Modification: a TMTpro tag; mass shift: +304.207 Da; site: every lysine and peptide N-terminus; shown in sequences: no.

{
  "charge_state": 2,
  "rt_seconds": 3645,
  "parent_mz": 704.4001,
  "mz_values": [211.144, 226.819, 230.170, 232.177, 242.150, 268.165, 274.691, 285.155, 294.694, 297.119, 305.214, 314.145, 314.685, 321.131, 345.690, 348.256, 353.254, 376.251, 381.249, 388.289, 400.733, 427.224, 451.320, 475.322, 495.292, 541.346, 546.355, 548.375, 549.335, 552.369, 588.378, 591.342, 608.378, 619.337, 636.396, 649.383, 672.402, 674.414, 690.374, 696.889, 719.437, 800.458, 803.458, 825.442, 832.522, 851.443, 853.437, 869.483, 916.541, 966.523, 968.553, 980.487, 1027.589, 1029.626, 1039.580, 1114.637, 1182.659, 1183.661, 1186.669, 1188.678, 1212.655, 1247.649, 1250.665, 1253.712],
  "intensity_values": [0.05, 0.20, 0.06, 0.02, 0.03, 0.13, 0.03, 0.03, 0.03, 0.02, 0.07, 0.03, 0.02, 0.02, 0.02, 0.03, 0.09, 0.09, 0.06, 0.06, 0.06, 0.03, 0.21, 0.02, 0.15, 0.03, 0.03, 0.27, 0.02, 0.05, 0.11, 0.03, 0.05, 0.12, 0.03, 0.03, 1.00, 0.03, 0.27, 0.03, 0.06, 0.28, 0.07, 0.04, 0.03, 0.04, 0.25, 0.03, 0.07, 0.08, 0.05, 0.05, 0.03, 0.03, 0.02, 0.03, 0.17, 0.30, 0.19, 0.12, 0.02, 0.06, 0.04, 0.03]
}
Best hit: AVAQELIGM[Oxidation]R
Confidence: highly likely, 90%
Formula: C54[13C]7H107N15[15N]2O18S
Calculated monoisotopic mass: 1406.7876 Da
Explained intensity: 27%
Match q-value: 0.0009
Protein match: Putative arginase (Bd0356, Q6MQV0)
Position in protein: 96-105
Order not shown by the fragments: G8-R10
Explained peaks:
* 672.402 = parent-CH4SO++
* 376.251 = b1+
* 305.214 = cleaved tag
* 916.541 = b6+
* 803.458 = b5+
* 968.553 = y9-CH4SO+
* 546.355 = b3+
* 869.483 = y8-CH4SO+
* 1029.626 = b7+
* 541.346 = y5-CH4SO+
* 348.256 = a1+
* 674.414 = b4+
* 475.322 = b2+
Likely co-fragmented peptide: ANEAYLQGQLGNPK, 3+, precursor 704.39. Ions: y1+ 451.320, y2+ 548.375, b3+ 619.337, b4+ 690.374, y4+ 719.437, y5+ 832.522, b5+ 853.437, b6+ 966.523

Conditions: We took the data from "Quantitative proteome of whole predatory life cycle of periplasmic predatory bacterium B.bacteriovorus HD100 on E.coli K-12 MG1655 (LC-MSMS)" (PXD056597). Species sampled: Bdellovibrio bacteriovorus HD100. Sample conditions: strain: HD100 and K-12 MG1655; material: cell pellet; genotype: wild type; medium: Ca/HEPES buffer. The enzyme used for digestion was trypsin. Acquisition instrument: Orbitrap Fusion Lumos.